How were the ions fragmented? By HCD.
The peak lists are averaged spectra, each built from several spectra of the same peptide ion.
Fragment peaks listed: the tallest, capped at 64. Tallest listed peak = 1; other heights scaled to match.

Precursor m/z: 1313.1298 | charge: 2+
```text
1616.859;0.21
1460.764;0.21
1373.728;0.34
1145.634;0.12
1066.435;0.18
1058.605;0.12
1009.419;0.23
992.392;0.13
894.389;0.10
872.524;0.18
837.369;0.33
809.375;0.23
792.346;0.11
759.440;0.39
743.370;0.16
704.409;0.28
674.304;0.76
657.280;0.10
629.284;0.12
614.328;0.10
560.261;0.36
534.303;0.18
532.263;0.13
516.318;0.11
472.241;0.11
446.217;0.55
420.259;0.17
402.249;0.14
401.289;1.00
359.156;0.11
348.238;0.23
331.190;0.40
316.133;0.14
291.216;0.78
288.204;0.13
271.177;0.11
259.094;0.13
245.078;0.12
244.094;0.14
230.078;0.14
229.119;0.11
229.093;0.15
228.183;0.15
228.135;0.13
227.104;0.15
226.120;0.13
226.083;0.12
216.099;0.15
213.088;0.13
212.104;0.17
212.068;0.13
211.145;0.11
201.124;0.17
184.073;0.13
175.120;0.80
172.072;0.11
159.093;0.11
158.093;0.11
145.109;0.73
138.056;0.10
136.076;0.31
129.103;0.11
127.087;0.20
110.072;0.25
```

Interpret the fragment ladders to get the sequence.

Taking the precursor at m/z 1313.1298 with its charge of 2+, we get a neutral mass of 2624.245 Da.

The y-ion series, read from the C-terminus, with a start of 19.018 (water plus a proton):
y1 175.120: +156.102 = R
y2 288.204: +113.084 = L/I
y3 401.289: +113.085 = L/I
y4 516.318: +115.029 = D
y? 759.440: +243.122 = a gap that may be R + S (this step gives no order)
y? 872.524: +113.084 = L/I
y? 1058.605: +186.081 = W
y? 1145.634: +87.029 = S
y? 1373.728: +228.094 = a gap that may be D + L/I, or E + V, or M + P, or N + N (this step gives no order)
y? 1460.764: +87.036 = S
y? 1616.859: +156.095 = a gap that may be R, or G + V (this step gives no order)
Delta (MH+ - last y): 1008.39 = an unassigned stretch

b ions: N-terminus first, starting mass one proton (1.007):
b1 331.190: +330.183 = W with the terminal +144.10
b2 446.217: +115.027 = D
b3 560.261: +114.044 = N
b4 674.304: +114.043 = N
b5 837.369: +163.065 = Y
b6 894.389: +57.020 = G
b7 1009.419: +115.030 = D
b8 1066.435: +57.016 = G

Between the cleavages of b 1066.435 and y 1460.764, by the precursor mass: 99.06 = V

These singly charged ions give only part of the sequence: (itraq4)-WDNNYGDGVS(228.094 Da)SWL(243.122 Da)DLLR. Each L may be isoleucine.

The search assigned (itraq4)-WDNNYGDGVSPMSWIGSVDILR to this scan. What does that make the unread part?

The gap of 228.094 is PM, calculated 228.093.
The gap of 243.122 is GSV, calculated 243.122.
Total: 2624.245 Da calculated, 2624.245 Da from the precursor.

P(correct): 99%
Assignments:
imm Y 136.076
whole tag 145.109
y1-NH3 158.093
imm W 159.093
y1 175.120
int(DI-CO) 201.124
int(NN) 229.093
int(DI) 229.119
int(DN) 230.078
y2-NH3 271.177
y2 288.204
int(SPM) 316.133
b1 331.190
int(DGVS) 359.156
y3 401.289
b2 446.217
y4 516.318
a3 532.263
b3 560.261
b4-NH3 657.280
b4 674.304
y7 759.440
a5 809.375
b5 837.369
y8 872.524
b6 894.389
b7-NH3 992.392
b7 1009.419
y9 1058.605
b8 1066.435
y10 1145.634
y12 1373.728
y13 1460.764
y15 1616.859